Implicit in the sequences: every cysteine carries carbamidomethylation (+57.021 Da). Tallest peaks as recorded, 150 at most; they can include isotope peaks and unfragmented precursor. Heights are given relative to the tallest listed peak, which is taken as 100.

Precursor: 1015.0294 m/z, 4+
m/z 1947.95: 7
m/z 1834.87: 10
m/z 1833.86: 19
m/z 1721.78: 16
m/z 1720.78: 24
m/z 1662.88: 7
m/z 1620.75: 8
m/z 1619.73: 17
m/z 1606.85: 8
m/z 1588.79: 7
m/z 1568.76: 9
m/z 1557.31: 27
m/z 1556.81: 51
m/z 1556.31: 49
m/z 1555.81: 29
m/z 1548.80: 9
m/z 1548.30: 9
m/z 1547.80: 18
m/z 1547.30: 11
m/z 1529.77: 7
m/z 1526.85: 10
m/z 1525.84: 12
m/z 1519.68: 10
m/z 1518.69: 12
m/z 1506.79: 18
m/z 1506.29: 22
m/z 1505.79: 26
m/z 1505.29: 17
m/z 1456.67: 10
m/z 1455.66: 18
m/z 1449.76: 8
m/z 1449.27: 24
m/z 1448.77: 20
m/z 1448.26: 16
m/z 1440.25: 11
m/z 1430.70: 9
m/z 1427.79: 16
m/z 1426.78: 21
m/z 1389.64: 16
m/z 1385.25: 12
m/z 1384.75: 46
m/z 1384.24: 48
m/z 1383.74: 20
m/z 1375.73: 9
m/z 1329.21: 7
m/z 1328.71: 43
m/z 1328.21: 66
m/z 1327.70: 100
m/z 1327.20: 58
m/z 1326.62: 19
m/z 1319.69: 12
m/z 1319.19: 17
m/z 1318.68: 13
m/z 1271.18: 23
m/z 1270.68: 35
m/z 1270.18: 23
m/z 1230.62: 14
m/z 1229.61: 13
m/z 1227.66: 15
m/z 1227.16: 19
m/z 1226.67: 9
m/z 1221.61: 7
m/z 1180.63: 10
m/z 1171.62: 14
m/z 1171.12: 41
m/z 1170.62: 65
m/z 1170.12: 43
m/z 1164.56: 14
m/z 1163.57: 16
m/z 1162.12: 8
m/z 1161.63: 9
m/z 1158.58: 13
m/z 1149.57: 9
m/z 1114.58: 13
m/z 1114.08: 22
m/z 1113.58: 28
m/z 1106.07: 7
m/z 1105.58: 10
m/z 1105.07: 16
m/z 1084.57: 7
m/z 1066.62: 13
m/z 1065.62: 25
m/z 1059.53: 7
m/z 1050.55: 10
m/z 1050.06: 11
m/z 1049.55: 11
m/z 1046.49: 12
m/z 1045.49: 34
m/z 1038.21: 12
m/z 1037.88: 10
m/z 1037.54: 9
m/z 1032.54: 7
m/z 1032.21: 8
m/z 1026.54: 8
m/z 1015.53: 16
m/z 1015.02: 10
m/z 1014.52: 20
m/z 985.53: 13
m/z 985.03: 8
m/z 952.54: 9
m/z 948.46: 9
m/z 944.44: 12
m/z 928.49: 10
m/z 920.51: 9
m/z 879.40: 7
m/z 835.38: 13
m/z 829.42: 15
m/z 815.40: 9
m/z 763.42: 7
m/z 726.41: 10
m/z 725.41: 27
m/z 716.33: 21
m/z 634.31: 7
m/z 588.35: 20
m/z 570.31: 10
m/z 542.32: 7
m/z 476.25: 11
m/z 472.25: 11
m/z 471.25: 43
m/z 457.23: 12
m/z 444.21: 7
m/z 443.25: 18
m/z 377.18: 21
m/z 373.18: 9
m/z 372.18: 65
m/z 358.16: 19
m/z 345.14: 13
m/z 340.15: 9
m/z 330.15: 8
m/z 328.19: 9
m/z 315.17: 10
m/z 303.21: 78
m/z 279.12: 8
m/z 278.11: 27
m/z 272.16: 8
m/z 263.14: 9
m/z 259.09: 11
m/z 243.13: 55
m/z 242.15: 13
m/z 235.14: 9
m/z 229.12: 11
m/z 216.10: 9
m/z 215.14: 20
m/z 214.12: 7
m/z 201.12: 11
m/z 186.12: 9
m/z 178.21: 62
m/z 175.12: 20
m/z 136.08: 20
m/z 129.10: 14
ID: IEEVVYNVTNEINSIIQEEGEKVVFDLNIHGLDKR isolated at M+1 (probable, 85%)
Calculated mass: 4055.0851 Da; Share of listed intensity explained: 75%
Ion assignments:
  136.08 immonium Y
  175.12 y(1)+
  186.12 internal NV-CO
  201.12 internal VT
  214.12 internal NV
  215.14 a(2)+
  216.10 internal TN
  229.12 internal EV
  235.14 internal VY-CO
  242.15 internal IQ
  243.13 b(2)+
  259.09 internal EE
  263.14 internal VY
  278.11 internal YN
  279.12 internal YN isotope
  303.21 y(2)+
  315.17 internal NVT
  328.19 internal EVV
  340.15 internal EEV-H2O
  345.14 internal TNE
  358.16 internal EEV
  372.18 b(3)+
  373.18 b(3)+ isotope
  377.18 internal VYN
  443.25 a(4)+
  444.21 internal VTNE
  457.23 internal EEVV
  471.25 b(4)+
  472.25 b(4)+ isotope
  476.25 internal VVYN
  542.32 a(5)+
  570.31 b(5)+
  588.35 y(5)+
  725.41 y(6)+
  726.41 y(6)+ isotope
  829.42 b(7)-H2O+
  920.51 y(16)++
  928.49 b(8)-H2O+
  952.54 y(8)+
  985.03 y(17)++
  985.53 y(17)++ isotope
  1037.54 y(27)+++
  1037.88 y(27)+++ isotope
  1038.21 y(27)+++ 2nd isotope
  1049.55 y(18)++
  1050.06 y(18)++ isotope
  1050.55 y(18)++ 2nd isotope
  1065.62 y(9)+
  1066.62 y(9)+ isotope
  1105.07 y(19)-NH3++
  1105.58 y(19)-NH3++ isotope
  1106.07 y(19)-NH3++ 2nd isotope
  1113.58 y(19)++
  1114.08 y(19)++ isotope
  1114.58 y(19)++ 2nd isotope
  1170.12 y(20)++
  1170.62 y(20)++ isotope
  1171.12 y(20)++ 2nd isotope
  1171.62 y(20)++ 3rd isotope
  1180.63 y(10)+
  1226.67 y(21)++
  1227.16 y(21)++ isotope
  1227.66 y(21)++ 2nd isotope
  1270.18 y(22)++
  1270.68 y(22)++ isotope
  1271.18 y(22)++ 2nd isotope
  1318.68 y(23)-NH3++
  1319.19 y(23)-NH3++ isotope
  1319.69 y(23)-NH3++ 2nd isotope
  1327.20 y(23)++
  1327.70 y(23)++ isotope
  1328.21 y(23)++ 2nd isotope
  1328.71 y(23)++ 3rd isotope
  1383.74 y(24)++
  1384.24 y(24)++ isotope
  1384.75 y(24)++ 2nd isotope
  1385.25 y(24)++ 3rd isotope
  1426.78 y(12)+
  1427.79 y(12)+ isotope
  1448.26 y(25)++
  1448.77 y(25)++ isotope
  1449.27 y(25)++ 2nd isotope
  1449.76 y(25)++ 3rd isotope
  1505.29 y(26)++
  1505.79 y(26)++ isotope
  1506.29 y(26)++ 2nd isotope
  1506.79 y(26)++ 3rd isotope
  1525.84 y(13)+
  1526.85 y(13)+ isotope
  1547.30 y(27)-NH3++
  1547.80 y(27)-NH3++ isotope
  1548.30 y(27)-NH3++ 2nd isotope
  1548.80 y(27)-NH3++ 3rd isotope
  1555.81 y(27)++
  1556.31 y(27)++ isotope
  1556.81 y(27)++ 2nd isotope
  1557.31 y(27)++ 3rd isotope

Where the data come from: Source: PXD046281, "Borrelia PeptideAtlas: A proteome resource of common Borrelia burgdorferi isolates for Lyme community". Origin (species): Borreliella burgdorferi. Experimental condition: run type: fraction series; strain: B31-5A4; extract: total proteome, high pH reversed-phase fractionation; fraction: fraction 8.